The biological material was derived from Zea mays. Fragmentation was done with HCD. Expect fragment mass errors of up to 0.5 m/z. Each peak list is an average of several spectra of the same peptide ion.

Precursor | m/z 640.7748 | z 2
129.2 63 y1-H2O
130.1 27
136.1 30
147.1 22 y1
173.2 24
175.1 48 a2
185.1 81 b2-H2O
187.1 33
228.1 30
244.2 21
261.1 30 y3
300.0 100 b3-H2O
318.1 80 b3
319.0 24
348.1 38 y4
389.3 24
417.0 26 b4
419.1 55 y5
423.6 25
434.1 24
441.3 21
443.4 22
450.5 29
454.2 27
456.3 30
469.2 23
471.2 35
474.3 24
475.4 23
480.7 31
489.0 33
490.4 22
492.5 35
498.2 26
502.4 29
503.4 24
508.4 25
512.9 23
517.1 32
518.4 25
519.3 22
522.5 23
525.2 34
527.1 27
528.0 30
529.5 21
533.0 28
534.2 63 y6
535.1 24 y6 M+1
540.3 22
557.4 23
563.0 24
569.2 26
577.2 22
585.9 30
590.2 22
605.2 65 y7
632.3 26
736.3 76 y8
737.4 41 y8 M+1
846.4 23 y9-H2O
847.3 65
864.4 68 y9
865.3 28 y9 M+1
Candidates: {"DSDVQMADASGGK": "99%"}
Mods: none
Stretches of unproven order: D1-D3